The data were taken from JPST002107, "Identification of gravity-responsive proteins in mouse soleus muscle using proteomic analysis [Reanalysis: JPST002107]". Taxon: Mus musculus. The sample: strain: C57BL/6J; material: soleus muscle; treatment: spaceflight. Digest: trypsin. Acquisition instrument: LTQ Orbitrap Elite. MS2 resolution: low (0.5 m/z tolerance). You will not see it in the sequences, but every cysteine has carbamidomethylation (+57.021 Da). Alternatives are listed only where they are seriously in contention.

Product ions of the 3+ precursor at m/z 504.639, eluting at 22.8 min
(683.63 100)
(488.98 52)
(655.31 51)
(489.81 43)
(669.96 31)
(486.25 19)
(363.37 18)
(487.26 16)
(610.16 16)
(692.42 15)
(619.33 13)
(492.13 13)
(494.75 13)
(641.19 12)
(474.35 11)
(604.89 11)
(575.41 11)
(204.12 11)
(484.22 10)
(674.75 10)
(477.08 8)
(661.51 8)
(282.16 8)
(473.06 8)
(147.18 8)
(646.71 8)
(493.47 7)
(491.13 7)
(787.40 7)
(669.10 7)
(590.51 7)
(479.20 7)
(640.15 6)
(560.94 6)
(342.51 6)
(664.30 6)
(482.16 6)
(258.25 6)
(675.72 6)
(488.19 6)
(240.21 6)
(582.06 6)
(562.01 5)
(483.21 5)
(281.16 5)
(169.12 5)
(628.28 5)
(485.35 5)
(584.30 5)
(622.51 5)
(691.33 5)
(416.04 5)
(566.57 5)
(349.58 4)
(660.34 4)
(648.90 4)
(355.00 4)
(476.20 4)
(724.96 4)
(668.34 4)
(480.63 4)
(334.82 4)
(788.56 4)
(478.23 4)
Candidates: no peptide assigned
Precursor neutral mass: 1510.895 Da